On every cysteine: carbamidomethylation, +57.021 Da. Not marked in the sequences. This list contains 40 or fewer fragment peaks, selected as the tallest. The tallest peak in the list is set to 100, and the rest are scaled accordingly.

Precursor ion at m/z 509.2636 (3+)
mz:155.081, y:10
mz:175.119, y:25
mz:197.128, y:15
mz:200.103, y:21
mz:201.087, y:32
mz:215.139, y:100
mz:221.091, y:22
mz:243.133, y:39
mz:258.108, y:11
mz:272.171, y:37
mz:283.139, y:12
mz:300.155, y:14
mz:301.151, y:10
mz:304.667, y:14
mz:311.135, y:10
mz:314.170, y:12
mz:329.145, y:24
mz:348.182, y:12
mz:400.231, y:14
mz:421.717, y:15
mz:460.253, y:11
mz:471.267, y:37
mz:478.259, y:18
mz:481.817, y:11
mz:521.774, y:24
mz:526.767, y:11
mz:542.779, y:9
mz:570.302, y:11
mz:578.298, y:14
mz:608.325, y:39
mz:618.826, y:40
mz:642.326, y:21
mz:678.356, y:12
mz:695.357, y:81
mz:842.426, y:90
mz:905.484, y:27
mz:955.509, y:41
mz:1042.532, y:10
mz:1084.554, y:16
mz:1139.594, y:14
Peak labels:
175.119  y1
272.171  y2
400.231  y3
471.267  y4
608.325  y5
304.667  y5++
695.357  y6
348.182  y6++
842.426  y7
421.717  y7++
955.509  y8
478.259  y8++
1084.554  y9
542.779  y9++
578.298  y10++
642.326  y12++
243.133  b2
300.155  b3
215.139  a2
200.103  int. AQ
201.087  int. AE
258.108  int. EGA
314.170  int. AEL
329.145  int. EGAA
Candidate sequences:
* LEGAAELFSHAQPR | 99%
Modifications: none | Elemental formula: C67H104N20O21 | Theoretical neutral mass: 1524.7685 Da | Precursor error: +0.3 ppm | Explained intensity: 75% | Bonds covered: 12 of 13 | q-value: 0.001 | From protein: Phosphoribosylformylglycinamidine synthase (purL, Q9HXN2)

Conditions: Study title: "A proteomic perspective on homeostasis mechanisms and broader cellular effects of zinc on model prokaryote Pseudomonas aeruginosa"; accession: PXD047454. The origin of the sample is Pseudomonas aeruginosa PAO1. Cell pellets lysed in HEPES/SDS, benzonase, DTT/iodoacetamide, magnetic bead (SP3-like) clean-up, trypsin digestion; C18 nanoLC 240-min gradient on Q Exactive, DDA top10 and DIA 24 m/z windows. Recorded for this sample: material: cells; medium: M9 minimal medium; time: 16 h (mid-log phase). The peptides result from digestion with trypsin. The experiment used Q Exactive as its mass spectrometer.